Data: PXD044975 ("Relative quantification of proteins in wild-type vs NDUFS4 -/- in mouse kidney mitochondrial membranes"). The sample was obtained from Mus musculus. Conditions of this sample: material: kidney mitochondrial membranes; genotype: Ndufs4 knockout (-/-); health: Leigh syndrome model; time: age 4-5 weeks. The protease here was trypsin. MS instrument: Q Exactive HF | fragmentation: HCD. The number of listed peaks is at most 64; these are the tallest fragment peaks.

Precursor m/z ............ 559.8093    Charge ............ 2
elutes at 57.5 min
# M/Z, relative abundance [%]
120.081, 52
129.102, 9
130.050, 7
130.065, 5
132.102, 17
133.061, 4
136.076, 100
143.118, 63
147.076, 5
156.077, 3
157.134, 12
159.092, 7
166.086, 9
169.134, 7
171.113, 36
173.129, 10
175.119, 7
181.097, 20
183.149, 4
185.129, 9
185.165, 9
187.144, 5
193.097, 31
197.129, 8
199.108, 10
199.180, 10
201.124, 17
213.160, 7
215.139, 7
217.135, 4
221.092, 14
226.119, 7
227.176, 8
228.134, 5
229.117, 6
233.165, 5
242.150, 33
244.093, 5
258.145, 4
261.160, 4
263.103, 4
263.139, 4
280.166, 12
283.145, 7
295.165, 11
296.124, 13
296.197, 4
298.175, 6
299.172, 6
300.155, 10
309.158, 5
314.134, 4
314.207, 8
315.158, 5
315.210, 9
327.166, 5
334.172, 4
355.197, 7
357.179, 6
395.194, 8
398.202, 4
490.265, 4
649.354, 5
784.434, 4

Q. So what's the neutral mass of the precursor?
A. Subtract 1.00728 from the m/z and multiply the result by 2: 1117.604 Da.

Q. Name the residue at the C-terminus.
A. Leucine or isoleucine, symbol L/I.

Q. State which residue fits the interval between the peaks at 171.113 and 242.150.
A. For a gap of 71.037, the match is alanine (A), with residue mass 71.037.

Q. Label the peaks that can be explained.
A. 132.102: y1+ | 136.076: immonium Y | 143.118: a2+ | 171.113: b2+ | 242.150: b3+ | 258.145: int. TVG | 280.166: int. PTV-H2O | 295.165: y2+ | 296.124: int. DPT-H2O | 298.175: int. PTV | 300.155: int. ALD | 314.134: int. DPT | 355.197: int. PTVG | 649.354: y6+

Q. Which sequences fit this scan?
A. GIALDPTVGYL
Posterior probability: 0.98

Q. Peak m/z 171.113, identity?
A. At m/z 171.113 the ion is b2+, which denotes the first 2 residues (GI), charge 1+.

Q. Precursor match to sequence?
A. Expected m/z 559.8082; deviation +1.9 ppm.

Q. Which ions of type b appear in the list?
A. b2 and b3.